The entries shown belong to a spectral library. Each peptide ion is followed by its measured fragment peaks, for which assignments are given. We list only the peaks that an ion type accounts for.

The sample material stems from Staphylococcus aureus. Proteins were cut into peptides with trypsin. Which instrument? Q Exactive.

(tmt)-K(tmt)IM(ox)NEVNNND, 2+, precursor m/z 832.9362
230.170	201	cleaved tag
248.088	89	y(2)
345.103	76	y(3)-NH3
362.130	34	y(3)
459.147	71	y(4)-NH3
476.173	33	y(4)
558.214	20	y(5)-NH3
559.433	53	a(1)
587.427	236	b(1)
595.353	126	b(6)++
672.517	81	a(2)
700.511	120	b(2)
783.547	65	b(3)-CH4SO
800.940	302	prec-CH4SO++
823.933	21	prec-H2O++
824.423	142	prec-NH3++
847.546	21	b(3)
897.590	208	b(4)-CH4SO
961.590	97	b(4)
1026.634	999	b(5)-CH4SO
1062.642	33	a(5)
1090.632	564	b(5)
1125.701	131	b(6)-CH4SO
1161.707	31	a(6)
1189.698	41	b(6)
1239.744	557	b(7)-CH4SO
1303.743	207	b(7)
1353.787	343	b(8)-CH4SO
1417.786	130	b(8)
1467.829	104	b(9)-CH4SO
ID confidence: high, 99%

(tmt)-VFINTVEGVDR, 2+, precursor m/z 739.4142
102.055	31	Imm-E
112.087	45	Imm-R-NH3
120.081	46	Imm-F
158.092	41	y(1)-NH3
175.119	452	y(1)
201.123	19	internal TV
230.170	999	cleaved tag
273.119	70	y(2)-NH3
290.145	19	y(2)
301.243	176	a(1)
329.238	275	b(1)
429.207	27	y(4)-NH3
446.235	229	y(4)
448.312	37	a(2)
476.307	198	b(2)
575.277	26	y(5)
589.390	114	b(3)
674.343	21	y(6)
703.433	102	b(4)
757.383	16	y(7)-H2O
775.393	37	y(7)
776.482	20	a(5)
786.472	38	b(5)-H2O
804.481	141	b(5)
875.551	15	a(6)
885.533	19	b(6)-H2O
889.437	108	y(8)
903.548	60	b(6)
1002.521	108	y(9)
1032.590	88	b(7)
1089.615	65	b(8)
1149.589	308	y(10)
1303.700	66	b(10)
ID confidence: high, 99%

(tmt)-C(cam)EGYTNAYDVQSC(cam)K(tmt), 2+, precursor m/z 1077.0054
136.076	37	Imm-Y
230.170	999	cleaved tag
350.134	21	internal EGY
362.206	229	a(1)
376.276	333	y(1)
390.201	303	b(1)
491.249	185	a(2)
519.244	351	b(2)
519.280	27	y(2)-NH3
536.306	246	y(2)
548.270	22	a(3)
576.265	300	b(3)
605.327	27	y(3)-H2O
623.339	534	y(3)
711.333	294	a(4)
733.387	47	y(4)-H2O
739.328	327	b(4)
751.397	340	y(4)
812.382	60	a(5)
822.364	46	b(5)-H2O
840.376	204	b(5)
850.464	600	y(5)
926.426	36	a(6)
936.405	35	b(6)-H2O
948.464	23	y(6)-NH3
954.420	359	b(6)
965.493	273	y(6)
997.459	82	a(7)
1007.440	28	b(7)-H2O
1025.455	328	b(7)
1128.555	230	y(7)
1160.521	68	a(8)
1188.518	198	b(8)
1199.593	153	y(8)
1285.537	41	b(9)-H2O
1286.519	54	b(9)-NH3
1303.545	689	b(9)
1313.635	127	y(9)
1374.626	27	a(10)
1402.615	188	b(10)
1414.679	157	y(10)
1530.673	151	b(11)
1577.747	31	y(11)
1599.696	23	b(12)-H2O
1617.714	59	b(12)
1634.768	134	y(12)
1763.816	74	y(13)
1777.725	30	b(13)
ID confidence: high, 99%

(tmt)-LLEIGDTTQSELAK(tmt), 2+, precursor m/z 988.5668
101.071	17	Imm-Q
230.113	16	internal TQ
230.170	999	cleaved tag
243.133	22	internal LE
315.259	197	a(1)
343.254	487	b(1)
376.275	473	y(1)
428.343	63	a(2)
447.312	268	y(2)
456.338	316	b(2)
557.385	99	a(3)
560.396	224	y(3)
585.380	779	b(3)
670.470	50	a(4)
689.445	67	y(4)
698.464	235	b(4)
755.485	67	b(5)
776.470	160	y(5)
870.512	313	b(6)
887.504	36	y(6)-NH3
904.536	62	y(6)
971.559	62	b(7)
979.561	22	prec-H2O++
1005.577	71	y(7)
1054.598	40	b(8)-H2O
1072.610	41	b(8)
1106.624	168	y(8)
1172.673	16	a(9)
1182.651	14	b(9)-H2O
1200.667	49	b(9)
1221.651	43	y(9)
1260.670	18	y(10)-H2O
1278.673	192	y(10)
1287.697	38	b(10)
1388.748	13	a(11)
1391.758	88	y(11)
1398.725	19	b(11)-H2O
1416.739	64	b(11)
1520.796	47	y(12)
1529.822	39	b(12)
1600.862	30	b(13)
1633.883	52	y(13)
ID confidence: high, 99%

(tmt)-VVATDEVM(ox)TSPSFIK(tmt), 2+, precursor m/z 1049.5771
120.081	28	Imm-F
185.092	27	internal SP
230.170	999	cleaved tag
301.244	361	a(1)
329.239	742	b(1)
376.276	700	y(1)
400.312	121	a(2)
428.307	552	b(2)
471.348	38	a(3)
489.360	260	y(2)
499.344	332	b(3)
572.398	34	a(4)
600.391	167	b(4)
636.428	150	y(3)
697.409	25	b(5)-H2O
715.418	523	b(5)
723.461	26	y(4)
816.466	89	a(6)
820.512	615	y(5)
844.461	412	b(6)
907.545	291	y(6)
915.535	231	a(7)
943.529	281	b(7)
1017.578	193	prec-CH4SO++
1026.565	107	b(8)-CH4SO
1041.075	63	prec-NH3++
1090.560	37	b(8)
1091.636	192	y(8)-CH4SO
1127.616	50	b(9)-CH4SO
1155.630	37	y(8)
1190.699	58	y(9)-CH4SO
1214.646	69	b(10)-CH4SO
1254.695	27	y(9)
1278.644	41	b(10)
1319.743	84	y(10)-CH4SO
1434.772	52	y(11)-CH4SO
1535.817	55	y(12)-CH4SO
1606.857	48	y(13)-CH4SO
1705.915	22	y(14)-CH4SO
ID confidence: high, 99%

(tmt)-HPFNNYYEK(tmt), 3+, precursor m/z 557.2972
120.081	42	Imm-F
136.076	599	Imm-Y
184.118	18	b(1)++
201.098	21	internal NN-CO
217.134	130	internal PF-CO
229.093	45	internal NN
230.170	442	cleaved tag
245.129	59	internal PF
250.118	37	internal NY-CO
262.118	11	internal FN
278.113	12	internal NY
339.234	180	a(1)
359.172	102	internal PFN
359.248	10	y(1)-NH3
367.229	999	b(1)
376.162	10	internal FNN
376.276	412	y(1)
392.156	17	internal NNY
464.282	74	b(2)
473.215	61	internal PFNN
487.308	137	y(2)-H2O
505.318	620	y(2)
583.355	544	a(3)
611.350	218	b(3)
636.276	13	internal PFNNY
650.371	22	y(3)-H2O
668.381	625	y(3)
697.398	77	a(4)
707.382	13	b(4)-H2O
725.393	420	b(4)
811.441	107	a(5)
822.410	133	b(5)-NH3
831.444	100	y(4)
839.436	400	b(5)
928.461	17	y(5)-NH3
945.488	33	y(5)
974.505	54	a(6)
1002.500	53	b(6)
1042.505	25	y(6)-NH3
1059.530	19	y(6)
ID confidence: high, 99%